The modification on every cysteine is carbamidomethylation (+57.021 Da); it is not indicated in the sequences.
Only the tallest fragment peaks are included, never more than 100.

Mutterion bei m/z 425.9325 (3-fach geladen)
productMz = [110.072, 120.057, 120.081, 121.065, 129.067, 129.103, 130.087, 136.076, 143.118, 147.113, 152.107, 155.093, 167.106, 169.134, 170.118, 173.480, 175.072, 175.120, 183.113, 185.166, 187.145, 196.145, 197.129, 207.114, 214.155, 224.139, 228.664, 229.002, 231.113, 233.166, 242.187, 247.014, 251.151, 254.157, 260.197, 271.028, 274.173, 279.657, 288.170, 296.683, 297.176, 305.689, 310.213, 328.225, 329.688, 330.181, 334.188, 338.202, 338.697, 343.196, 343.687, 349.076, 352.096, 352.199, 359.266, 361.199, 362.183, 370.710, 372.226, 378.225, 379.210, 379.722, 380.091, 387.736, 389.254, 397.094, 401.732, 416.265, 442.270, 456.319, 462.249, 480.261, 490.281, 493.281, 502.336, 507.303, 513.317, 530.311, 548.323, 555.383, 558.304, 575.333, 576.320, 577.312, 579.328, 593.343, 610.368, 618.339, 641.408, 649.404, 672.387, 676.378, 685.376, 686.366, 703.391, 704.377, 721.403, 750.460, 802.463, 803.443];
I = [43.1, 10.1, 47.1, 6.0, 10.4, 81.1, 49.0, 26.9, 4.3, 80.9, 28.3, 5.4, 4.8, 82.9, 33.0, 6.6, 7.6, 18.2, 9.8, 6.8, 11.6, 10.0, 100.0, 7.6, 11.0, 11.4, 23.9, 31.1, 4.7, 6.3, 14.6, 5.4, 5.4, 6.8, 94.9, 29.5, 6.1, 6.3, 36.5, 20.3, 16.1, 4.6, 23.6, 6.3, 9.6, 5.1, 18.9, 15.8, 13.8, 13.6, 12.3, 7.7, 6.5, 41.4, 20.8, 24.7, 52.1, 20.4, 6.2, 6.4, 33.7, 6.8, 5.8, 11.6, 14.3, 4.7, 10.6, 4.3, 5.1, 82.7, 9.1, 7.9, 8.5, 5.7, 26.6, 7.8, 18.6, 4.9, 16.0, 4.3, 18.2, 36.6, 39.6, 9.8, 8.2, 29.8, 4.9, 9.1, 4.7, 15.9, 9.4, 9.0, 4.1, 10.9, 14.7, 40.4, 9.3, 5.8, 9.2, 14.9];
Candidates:
  QIHK[+86.0368]QVPVLK	90%
Formula: C59H102N16O15
Calculated mass: 1274.7711 Da
Intensity explained: 60%
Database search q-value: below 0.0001
From protein: 2-oxoglutarate dehydrogenase-like, mitochondrial (Ogdhl, E9Q7L0)
Location: 535-544
Order not fixed by the main ion series: Q1-H3
Ion assignments: y1+ +K at 147.113, y2+ +L at 260.197, y3+ +V at 359.266, y4+ +P at 456.319, y4++ at 228.664, y5+ +V at 555.383, b3+ +QIH at 379.210, b4+ +K[+86.0368] at 593.343, b4++ at 297.176, b5+ +Q at 721.403, y1-H2O+ at 129.103, y1-NH3+ at 130.087, y2-H2O+ at 242.187, b2-H2O+ at 224.139, b3-NH3+ at 362.183, b4-H2O+ at 575.333, b4-NH3+ at 576.320, b4-H2O++ at 288.170, b5-H2O+ at 703.391, b5-NH3+ at 704.377, b5-H2O++ at 352.199, b6-H2O+ at 802.463, b6-NH3+ at 803.443, b6-H2O++ at 401.732, a2+ at 214.155, internal-VP-CO at 169.134, internal-VP at 197.129, internal-IH at 251.151, internal-PVL at 310.213, internal-K[+86.0368]Q at 343.196, internal-K[+86.0368]QV at 442.270, internal-HK[+86.0368]Q at 480.261, internal-HK[+86.0368]QV at 579.328, imm H at 110.072

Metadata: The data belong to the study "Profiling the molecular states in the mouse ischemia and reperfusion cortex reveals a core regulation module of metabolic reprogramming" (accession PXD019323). Source organism: Mus musculus. The digestion used trypsin. Setup: Q Exactive Plus, HCD.